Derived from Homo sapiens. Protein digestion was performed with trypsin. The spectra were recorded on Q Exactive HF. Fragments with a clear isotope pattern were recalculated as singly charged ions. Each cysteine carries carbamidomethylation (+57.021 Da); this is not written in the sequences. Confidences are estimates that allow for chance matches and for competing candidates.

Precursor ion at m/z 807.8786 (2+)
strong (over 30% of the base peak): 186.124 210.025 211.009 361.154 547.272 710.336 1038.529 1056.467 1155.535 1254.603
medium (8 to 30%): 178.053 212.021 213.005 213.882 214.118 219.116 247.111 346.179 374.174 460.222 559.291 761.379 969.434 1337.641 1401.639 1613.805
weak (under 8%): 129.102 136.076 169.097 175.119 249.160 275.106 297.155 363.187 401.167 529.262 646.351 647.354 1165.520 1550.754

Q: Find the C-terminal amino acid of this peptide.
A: Lysine (K)

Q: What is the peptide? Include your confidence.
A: NVM(ox)VVSCVYPSSEK
Match confidence: 0.99
Competing matches: none in contention

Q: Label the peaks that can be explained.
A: 129.102 (y1-18), 136.076 (imm(Y)), 186.124 (a2), 214.118 (b2), 219.116 (int VM(ox)-28), 247.111 (int VM(ox)), 297.155 (b3-64), 346.179 (int VM(ox)V), 361.154 (b3), 363.187 (y3), 401.167 (int PSSE), 460.222 (b4), 529.262 (y5-18), 547.272 (y5), 559.291 (b5), 710.336 (y6), 969.434 (y8), 1056.467 (y9), 1155.535 (y10), 1254.603 (y11), 1337.641 (y12-64), 1401.639 (y12)

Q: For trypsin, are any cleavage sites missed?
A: No.